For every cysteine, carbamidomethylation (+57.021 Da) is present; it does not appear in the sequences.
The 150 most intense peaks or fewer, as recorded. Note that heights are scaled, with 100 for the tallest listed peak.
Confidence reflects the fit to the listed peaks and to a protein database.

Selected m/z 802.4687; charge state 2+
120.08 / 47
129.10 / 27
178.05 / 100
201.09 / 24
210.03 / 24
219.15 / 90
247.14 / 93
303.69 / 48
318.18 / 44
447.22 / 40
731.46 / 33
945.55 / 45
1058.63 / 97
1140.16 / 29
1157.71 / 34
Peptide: VFAEVIDVTGIVLTK, 90%
Modifications: none
Precursor error: -0.3 ppm
Intensity explained: 74%
Bond coverage: 6 of 14
Peak assignments: y10 1058.63, b2 247.14, a2 219.15, immonium F 120.08, y9 945.55, b3 318.18, b4 447.22, y11 1157.71, y7 731.46, y1-H2O 129.10, internal AE 201.09

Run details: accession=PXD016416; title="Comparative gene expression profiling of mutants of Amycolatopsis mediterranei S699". Biological source: Amycolatopsis mediterranei S699. Recorded for this sample: material: cells. Proteins were subjected to digestion with trypsin. Recorded on Q Exactive.